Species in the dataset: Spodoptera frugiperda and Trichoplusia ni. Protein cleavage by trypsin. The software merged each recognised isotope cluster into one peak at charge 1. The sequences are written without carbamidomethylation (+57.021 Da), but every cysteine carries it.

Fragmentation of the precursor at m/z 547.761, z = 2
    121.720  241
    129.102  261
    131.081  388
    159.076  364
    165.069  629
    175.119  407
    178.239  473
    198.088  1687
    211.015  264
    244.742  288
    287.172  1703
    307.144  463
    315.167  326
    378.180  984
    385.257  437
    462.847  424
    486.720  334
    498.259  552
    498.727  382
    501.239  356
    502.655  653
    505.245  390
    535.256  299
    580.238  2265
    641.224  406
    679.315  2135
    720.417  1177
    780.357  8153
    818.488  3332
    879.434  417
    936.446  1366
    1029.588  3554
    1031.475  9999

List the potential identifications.
#1 ASGVTVSDACK [99%]

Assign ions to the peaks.
129.102: y1-H2O | 131.081: a2 | 159.076: b2 | 198.088: b3-H2O | 287.172: a4 | 307.144: y2 | 315.167: b4 | 378.180: y3 | 580.238: y5 | 679.315: y6 | 780.357: y7 | 879.434: y8 | 936.446: y9